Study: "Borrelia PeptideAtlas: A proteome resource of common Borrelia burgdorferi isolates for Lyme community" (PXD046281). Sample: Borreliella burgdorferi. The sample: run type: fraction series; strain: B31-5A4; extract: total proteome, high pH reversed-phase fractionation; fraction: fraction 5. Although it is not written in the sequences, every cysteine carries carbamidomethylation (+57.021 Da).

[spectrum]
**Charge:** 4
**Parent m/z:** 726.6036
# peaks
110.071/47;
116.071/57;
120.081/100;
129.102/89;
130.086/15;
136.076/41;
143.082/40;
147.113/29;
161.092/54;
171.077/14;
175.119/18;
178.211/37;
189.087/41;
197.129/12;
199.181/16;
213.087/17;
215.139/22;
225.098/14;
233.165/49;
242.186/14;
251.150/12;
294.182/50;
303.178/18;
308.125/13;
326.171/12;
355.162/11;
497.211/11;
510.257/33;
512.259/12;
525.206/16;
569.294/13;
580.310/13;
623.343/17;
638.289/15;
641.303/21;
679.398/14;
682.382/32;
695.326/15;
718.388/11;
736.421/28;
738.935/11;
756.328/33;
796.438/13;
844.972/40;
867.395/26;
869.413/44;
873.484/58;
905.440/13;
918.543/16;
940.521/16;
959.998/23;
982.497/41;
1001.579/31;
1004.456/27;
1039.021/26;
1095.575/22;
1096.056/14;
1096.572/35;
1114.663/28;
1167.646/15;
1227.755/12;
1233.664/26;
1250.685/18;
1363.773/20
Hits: no peptide assigned